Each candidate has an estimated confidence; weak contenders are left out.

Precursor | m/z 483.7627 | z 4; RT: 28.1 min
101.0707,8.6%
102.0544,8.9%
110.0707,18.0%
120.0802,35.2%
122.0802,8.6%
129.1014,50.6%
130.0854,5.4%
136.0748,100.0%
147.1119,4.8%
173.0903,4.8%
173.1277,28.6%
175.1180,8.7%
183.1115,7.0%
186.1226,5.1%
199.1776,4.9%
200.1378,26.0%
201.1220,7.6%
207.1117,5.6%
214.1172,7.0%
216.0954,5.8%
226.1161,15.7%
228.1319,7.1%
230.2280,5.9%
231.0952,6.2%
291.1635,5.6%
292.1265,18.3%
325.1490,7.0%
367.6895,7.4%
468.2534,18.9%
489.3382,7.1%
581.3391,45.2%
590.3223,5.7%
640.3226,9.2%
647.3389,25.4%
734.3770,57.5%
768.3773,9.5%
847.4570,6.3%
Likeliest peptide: GGKPQIYQVNLSGGETKR
Assignment confidence: 90%
Not ruled out: none found
PTMs: none; Theoretical neutral mass: 1931.0225 Da; Mass error: -0.4 ppm; Bond coverage: 7 of 17; Species: Vibrio cholerae; Neutral mass: 1931.022 Da
Peak assignments: 101.0707: Imm-Q, 102.0544: Imm-E, 136.0748: Imm-Y, 173.1277: LS-CO internal, 175.1180: y1, 183.1115: LS-H2O internal, 186.1226: GK internal, 200.1378: QV-CO internal, 201.1220: LS internal, 214.1172: VN internal, 226.1161: b3-NH3, 228.1319: QV internal, 231.0952: ET internal, 292.1265: YQ internal, 367.6895: y7 2+, 468.2534: b5, 581.3391: b6, 590.3223: y5, 647.3389: y6, 734.3770: y7, 847.4570: y8

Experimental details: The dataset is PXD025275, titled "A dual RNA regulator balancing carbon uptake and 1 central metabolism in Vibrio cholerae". The analysed material came from Vibrio cholerae O1 biovar El Tor str. N16961. Sample conditions: material: cell lysate immunoprecipitate; genotype: wild type with empty vector control; treatment: anti-FLAG pull-down; medium: LB; time: mid-log phase. Enzyme used for proteolysis: trypsin. Mass spectrometer: Q Exactive Plus. Fragmentation method: HCD.